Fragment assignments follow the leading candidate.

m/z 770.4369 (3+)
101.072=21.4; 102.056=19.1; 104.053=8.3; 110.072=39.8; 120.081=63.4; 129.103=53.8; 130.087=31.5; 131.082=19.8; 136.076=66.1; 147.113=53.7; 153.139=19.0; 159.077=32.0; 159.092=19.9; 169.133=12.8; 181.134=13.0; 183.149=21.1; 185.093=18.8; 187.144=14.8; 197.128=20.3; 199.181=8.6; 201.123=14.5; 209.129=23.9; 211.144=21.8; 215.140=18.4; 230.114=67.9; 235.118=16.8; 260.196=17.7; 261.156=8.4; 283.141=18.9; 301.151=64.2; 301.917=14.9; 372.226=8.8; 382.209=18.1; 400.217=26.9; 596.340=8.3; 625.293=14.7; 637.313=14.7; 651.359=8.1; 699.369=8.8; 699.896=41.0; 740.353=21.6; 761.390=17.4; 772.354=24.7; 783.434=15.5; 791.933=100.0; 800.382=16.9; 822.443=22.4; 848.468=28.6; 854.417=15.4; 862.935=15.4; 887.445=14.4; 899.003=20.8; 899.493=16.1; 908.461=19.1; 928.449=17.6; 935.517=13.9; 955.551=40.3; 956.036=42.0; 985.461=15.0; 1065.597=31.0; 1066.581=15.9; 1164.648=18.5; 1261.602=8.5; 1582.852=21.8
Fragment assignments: 147.113 [y1], 260.196 [y2], 1065.597 [y10], 1164.648 [y11], 651.359 [y12^2], 699.896 [y13^2], 1582.852 [y15], 791.933 [y15^2], 848.468 [y16^2], 899.003 [y17^2], 955.551 [y18^2], 159.077 [b2], 230.114 [b3], 301.151 [b4], 400.217 [b5], 129.103 [y1-18], 130.087 [y1-17], 783.434 [y15-17^2], 283.141 [b4-18], 382.209 [b5-18], 596.340 [b7-18], 131.082 [a2], 372.226 [a5], 183.149 [int(IP-28)], 185.093 [int(PS)], 187.144 [int(LT-28)], 197.128 [int(LT-18)], 201.123 [int(VT)], 211.144 [int(IP)], 215.140 [int(LT)], 235.118 [int(PH)], 110.072 [immonium H], 136.076 [immonium Y]
Proposed peptide: SAAAVLTIPSPHVTAAYSVVNLK 99%
Chemical formula: C105H173N27O31; Calculated monoisotopic mass: 2308.2791 Da; Matched intensity: 64%; Bond coverage: 13 of 22; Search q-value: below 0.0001; Protein match: Interleukin-6 receptor subunit beta (Il6st, Q00560); Protein positions: 407-429; Protein's organism: Mus musculus; Measured neutral mass: 2308.289 Da

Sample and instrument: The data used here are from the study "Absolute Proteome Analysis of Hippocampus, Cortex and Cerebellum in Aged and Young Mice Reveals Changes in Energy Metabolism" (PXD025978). Organism of origin: Mus musculus. The digest was prepared with trypsin. Fragmentation by HCD; spectra measured on Q Exactive HF.